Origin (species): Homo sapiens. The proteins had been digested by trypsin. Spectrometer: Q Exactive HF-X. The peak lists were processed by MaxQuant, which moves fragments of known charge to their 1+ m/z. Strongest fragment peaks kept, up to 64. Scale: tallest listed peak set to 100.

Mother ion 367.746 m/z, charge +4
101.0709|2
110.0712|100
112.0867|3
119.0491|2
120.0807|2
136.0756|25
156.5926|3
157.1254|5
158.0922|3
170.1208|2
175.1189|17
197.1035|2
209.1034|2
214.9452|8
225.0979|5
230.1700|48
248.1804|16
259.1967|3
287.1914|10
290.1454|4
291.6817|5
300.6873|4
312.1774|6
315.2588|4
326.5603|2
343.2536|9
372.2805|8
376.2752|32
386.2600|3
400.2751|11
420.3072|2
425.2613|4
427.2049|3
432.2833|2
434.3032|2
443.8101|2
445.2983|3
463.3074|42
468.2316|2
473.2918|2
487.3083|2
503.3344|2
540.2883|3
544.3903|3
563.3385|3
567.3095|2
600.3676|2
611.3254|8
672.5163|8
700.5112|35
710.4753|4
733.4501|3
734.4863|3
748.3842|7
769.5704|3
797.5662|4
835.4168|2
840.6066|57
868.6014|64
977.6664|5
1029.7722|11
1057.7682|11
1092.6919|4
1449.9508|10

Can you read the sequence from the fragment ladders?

For precursor m/z 367.746 and charge 4+: neutral mass 1466.955 Da.

Here is the y series, read from the C-terminus and starting from water plus a proton (19.018):
y1 376.2752: +357.2574 = K(+229.16)
y2 463.3074: +87.0322 = S
y3 600.3676: +137.0602 = H
Going from the last y ion to the whole peptide (MH+): 867.59 = a gap, not read here

b ions: N-terminus first, starting mass one proton (1.007):
b1 343.2536: +342.2463 = L/I with the terminal +229.16
b2 700.5112: +357.2576 = K(+229.16)
b3 797.5662: +97.0550 = P
b4 868.6014: +71.0352 = A
b6 1092.6919: +224.0905 = tentatively H + S, order unknown
Spacing between the final b ion and MH+ minus water: 357.26 = K(+229.16)

The matched sequence, (+229.16)-LK(+229.16)PAHSK(+229.16), has a theoretical mass of 1466.954 Da. The mass differences alone cannot distinguish L from I.

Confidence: 0.99
Identified fragments:
y1: 376.2752
y2: 463.3074
y3: 600.3676
y3++: 300.6873
b1: 343.2536
b2: 700.5112
b3: 797.5662
b4: 868.6014
b5++: 503.3344
b6: 1092.6919
y2-H2O: 445.2983
y3-H2O++: 291.6817
a1: 315.2588
a2: 672.5163
a3: 769.5704
a4: 840.6066
p++: 734.4863
internal HS-CO: 197.1035
internal AH: 209.1034
internal HS: 225.0979
imm H: 110.0712
tag ion: 230.1700